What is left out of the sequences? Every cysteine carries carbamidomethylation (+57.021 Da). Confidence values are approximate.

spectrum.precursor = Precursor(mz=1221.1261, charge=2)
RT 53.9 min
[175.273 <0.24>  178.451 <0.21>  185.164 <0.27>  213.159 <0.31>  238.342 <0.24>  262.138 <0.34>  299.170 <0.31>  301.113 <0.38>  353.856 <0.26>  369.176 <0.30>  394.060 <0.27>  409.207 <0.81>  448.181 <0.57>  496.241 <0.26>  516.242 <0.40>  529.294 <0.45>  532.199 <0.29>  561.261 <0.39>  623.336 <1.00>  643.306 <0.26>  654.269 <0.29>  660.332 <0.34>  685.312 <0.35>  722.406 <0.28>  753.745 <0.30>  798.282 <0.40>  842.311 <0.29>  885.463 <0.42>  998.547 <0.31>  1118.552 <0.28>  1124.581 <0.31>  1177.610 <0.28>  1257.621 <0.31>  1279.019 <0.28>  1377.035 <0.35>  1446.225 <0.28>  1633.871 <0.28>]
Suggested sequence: VIFDNALVNNVDEIYVTIFDK
Conf.: fairly confident, 90%
PTMs: none
Formula: C113H173N25O35
Bond coverage: 8 of 20
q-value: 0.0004
Protein: PIN domain-containing protein (Fjoh_3658, A5FDQ3)
Protein positions: 249-269
Neutral mass: 2440.238 Da
Residues whose order the peaks leave open: V1-I2, F3-A6, L7-E13, T17-I18, D20-K21
Identified fragments:
m/z 623.336: y5
m/z 409.207: y3
m/z 448.181: internal-FDNA
m/z 885.463: y7
m/z 301.113: internal-DNA
m/z 262.138: y2
m/z 660.332: b6
m/z 299.170: internal-NAL
m/z 213.159: b2
m/z 998.547: y8
m/z 722.406: y6
m/z 185.164: a2
m/z 643.306: b6-NH3

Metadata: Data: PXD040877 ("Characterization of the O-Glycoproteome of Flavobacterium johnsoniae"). Organism(s): Flavobacterium johnsoniae UW101. Experimental condition: strain: UW101; material: soluble fraction; extract: SDS-PAGE gel bands, trypsin digest. The proteins underwent trypsin digestion. MS instrument: Orbitrap Fusion Lumos.